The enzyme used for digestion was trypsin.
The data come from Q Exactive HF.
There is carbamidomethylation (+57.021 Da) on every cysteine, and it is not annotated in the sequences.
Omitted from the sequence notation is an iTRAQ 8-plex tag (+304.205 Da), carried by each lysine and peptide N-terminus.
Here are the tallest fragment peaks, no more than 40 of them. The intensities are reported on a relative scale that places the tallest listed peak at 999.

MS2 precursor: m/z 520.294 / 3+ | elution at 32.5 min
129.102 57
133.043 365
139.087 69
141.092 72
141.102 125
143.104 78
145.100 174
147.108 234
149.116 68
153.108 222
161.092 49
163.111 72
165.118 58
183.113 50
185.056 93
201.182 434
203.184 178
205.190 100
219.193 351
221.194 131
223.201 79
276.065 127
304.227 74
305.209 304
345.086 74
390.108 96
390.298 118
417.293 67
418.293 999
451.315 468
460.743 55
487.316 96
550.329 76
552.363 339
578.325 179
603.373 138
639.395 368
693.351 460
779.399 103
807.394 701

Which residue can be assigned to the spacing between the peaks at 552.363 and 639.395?
A residue mass of 87.032, that of serine (S), matches the observed gap of 87.032.

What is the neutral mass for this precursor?
By the relation M = (m/z − 1.00728) × 3, M is 1557.860 Da.

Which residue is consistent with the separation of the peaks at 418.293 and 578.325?
Delta = 160.032; match: cysteine (C) with carbamidomethylation (residue mass 160.031).

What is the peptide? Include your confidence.
LCDNLSTK [99%]

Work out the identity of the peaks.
[(418.293, "b1"), (807.394, "b4"), (451.315, "y1"), (693.351, "b3"), (639.395, "y3"), (133.043, "Imm-C(cam)"), (552.363, "y2"), (305.209, "cleaved tag"), (578.325, "b2"), (276.065, "internal CD"), (390.298, "a1"), (779.399, "a4"), (390.108, "internal CDN"), (550.329, "a2")]

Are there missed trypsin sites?
Missed cleavages: none.

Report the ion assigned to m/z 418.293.
The signal at m/z 418.293 corresponds to b1, namely the first residue (L), charge 1+.

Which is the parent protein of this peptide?
Vitamin D-binding protein (GC, Q3MHN5, Bos taurus), residues 284 to 291; it is shared, with other genes numbering 1.